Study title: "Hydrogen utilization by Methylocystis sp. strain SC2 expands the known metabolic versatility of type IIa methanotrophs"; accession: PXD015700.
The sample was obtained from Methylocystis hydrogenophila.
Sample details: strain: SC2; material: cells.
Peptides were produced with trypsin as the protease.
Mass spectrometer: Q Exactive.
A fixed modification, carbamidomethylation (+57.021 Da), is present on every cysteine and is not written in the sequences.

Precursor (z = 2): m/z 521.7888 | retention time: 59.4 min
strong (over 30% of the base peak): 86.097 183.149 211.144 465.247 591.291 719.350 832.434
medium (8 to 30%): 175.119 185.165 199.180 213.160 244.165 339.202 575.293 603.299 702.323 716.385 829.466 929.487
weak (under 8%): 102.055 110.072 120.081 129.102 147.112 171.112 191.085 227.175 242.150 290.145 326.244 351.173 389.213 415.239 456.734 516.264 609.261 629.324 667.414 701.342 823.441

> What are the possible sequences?
LPIQAMVDR [near certain]

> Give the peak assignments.
y1: 175.119
y2: 290.145
y3: 389.213
y5: 591.291
y6: 719.350
y7: 832.434
y8: 929.487
y8++: 465.247
b2: 211.144
y6-H2O: 701.342
y6-NH3: 702.323
y6-H2O++: 351.173
y8-NH3++: 456.734
a2: 183.149
int. IQ: 242.150
int. PIQ: 339.202
immonium L/I: 86.097